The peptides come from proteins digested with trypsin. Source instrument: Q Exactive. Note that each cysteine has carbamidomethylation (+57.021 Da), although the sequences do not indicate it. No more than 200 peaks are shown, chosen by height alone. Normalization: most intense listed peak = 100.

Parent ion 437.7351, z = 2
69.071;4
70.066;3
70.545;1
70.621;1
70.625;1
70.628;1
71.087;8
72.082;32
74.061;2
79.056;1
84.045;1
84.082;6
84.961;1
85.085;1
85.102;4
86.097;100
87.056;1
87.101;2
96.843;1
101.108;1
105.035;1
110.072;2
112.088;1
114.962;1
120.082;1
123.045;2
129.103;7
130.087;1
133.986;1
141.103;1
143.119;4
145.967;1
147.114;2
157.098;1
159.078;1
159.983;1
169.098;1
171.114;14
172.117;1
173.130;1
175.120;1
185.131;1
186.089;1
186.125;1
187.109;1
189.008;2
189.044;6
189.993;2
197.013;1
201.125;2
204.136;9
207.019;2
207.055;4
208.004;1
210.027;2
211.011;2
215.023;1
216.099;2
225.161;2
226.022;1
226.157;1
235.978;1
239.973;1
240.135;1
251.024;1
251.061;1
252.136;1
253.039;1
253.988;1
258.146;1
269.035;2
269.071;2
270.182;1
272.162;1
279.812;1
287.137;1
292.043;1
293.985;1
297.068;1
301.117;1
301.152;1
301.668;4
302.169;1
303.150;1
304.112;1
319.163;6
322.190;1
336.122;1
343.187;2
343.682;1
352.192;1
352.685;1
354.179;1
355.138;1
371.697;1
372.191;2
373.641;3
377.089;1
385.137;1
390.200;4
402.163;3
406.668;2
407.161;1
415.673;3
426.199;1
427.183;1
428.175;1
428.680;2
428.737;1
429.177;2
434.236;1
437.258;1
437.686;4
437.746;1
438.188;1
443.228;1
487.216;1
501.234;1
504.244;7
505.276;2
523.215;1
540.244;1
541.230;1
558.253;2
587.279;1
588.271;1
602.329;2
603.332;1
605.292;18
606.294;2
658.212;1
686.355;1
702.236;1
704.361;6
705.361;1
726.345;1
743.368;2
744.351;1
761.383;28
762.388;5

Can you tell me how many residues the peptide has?
Residues: 9.

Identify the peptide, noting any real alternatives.
IGVTNADGK (firm, 99%)

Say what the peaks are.
147.114 y1
204.136 y2
319.163 y3
390.200 y4
504.244 y5
605.292 y6
303.150 y6²⁺
704.361 y7
352.685 y7²⁺
761.383 y8
171.114 b2
270.182 b3
129.103 y1-H2O
130.087 y1-NH3
186.125 y2-H2O
187.109 y2-NH3
301.152 y3-H2O
372.191 y4-H2O
487.216 y5-NH3
587.279 y6-H2O
588.271 y6-NH3
686.355 y7-H2O
343.682 y7-H2O²⁺
743.368 y8-H2O
744.351 y8-NH3
143.119 a2
428.737 precursor-H2O²⁺
157.098 internal GV
173.130 internal VT-CO
186.089 internal NA
201.125 internal VT
216.099 internal TN
240.135 internal GVT-H2O
258.146 internal GVT
287.137 internal TNA
301.117 internal NAD
402.163 internal TNAD
72.082 immonium V
74.061 immonium T
84.082 immonium K-NH3
86.097 immonium L/I
87.056 immonium N
101.108 immonium K
85.085 immonium K-NH3+i
87.101 immonium L/I+i
172.117 b2+i
606.294 y6+i
705.361 y7+i
762.388 y8+i